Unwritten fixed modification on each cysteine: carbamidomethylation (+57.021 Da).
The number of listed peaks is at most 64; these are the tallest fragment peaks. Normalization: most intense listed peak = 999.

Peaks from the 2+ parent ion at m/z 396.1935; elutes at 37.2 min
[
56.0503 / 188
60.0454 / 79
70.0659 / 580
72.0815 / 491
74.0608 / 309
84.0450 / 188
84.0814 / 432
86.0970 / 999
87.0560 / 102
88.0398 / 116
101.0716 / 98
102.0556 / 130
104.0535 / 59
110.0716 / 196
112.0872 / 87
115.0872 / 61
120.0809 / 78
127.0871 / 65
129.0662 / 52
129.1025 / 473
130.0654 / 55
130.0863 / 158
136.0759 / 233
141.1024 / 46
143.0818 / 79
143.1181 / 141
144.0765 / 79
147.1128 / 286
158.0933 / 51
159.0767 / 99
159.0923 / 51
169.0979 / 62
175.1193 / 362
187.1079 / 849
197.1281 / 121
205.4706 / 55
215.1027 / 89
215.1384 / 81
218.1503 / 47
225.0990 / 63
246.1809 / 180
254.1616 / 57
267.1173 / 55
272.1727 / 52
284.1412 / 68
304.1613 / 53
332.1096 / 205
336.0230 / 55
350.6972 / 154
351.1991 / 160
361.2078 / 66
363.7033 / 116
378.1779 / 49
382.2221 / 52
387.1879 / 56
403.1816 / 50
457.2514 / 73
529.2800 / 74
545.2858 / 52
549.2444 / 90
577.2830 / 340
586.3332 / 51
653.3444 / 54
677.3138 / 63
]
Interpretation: DVTDDVK
Certainty: 85%
PTMs: none
Precursor mass error: +2.0 ppm
From protein: RecQ-like DNA helicase BLM (BLM, P54132)
Location: 1076-1082
Species: Homo sapiens
Order taken from the database: D1-V2, T3-D4
Labelled peaks: 72.08 (immonium V), 74.06 (immonium T), 84.08 (immonium K-NH3), 88.04 (a1), 129.10 (y1-H2O), 130.09 (y1-NH3), 147.11 (y1), 187.11 (a2), 215.10 (b2), 246.18 (y2), 332.11 (int TDD), 361.21 (y3), 387.19 (p-H2O++), 577.28 (y5)

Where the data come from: The material is from Homo sapiens. Digestion enzyme: trypsin. The mass spectrometer used was Q Exactive HF, with HCD as the fragmentation method.